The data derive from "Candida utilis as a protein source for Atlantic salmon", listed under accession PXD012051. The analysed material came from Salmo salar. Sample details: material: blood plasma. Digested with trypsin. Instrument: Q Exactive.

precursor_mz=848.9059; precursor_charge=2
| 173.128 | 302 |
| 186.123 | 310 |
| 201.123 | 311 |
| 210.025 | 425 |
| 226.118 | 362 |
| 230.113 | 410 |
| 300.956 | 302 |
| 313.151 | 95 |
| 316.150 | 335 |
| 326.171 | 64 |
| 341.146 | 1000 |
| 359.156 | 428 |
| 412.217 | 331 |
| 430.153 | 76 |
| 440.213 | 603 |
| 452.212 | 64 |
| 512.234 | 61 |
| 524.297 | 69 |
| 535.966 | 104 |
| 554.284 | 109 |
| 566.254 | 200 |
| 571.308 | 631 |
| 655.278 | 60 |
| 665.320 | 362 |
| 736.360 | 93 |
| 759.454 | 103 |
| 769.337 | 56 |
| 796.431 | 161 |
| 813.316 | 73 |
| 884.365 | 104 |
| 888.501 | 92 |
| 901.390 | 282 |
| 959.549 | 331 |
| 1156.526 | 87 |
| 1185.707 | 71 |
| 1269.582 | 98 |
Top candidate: TQELEDNAPQPENVL
Reliability: 90%
Modifications: none | Molecular formula: C71H113N19O29 | Theoretical neutral mass: 1695.7952 Da | Precursor mass error: +1.2 ppm | Bonds covered: 4 of 14 | Protein's organism: Salmo salar
Peak annotations: b3-H2O (341.146) | y5 (571.308) | internal PENV (440.213) | b3 (359.156) | b2 (230.113) | internal PQPENV (665.320) | b8 (901.390) | internal PQPEN (566.254) | y5-NH3 (554.284) | b8-NH3 (884.365) | internal PQPE (452.212)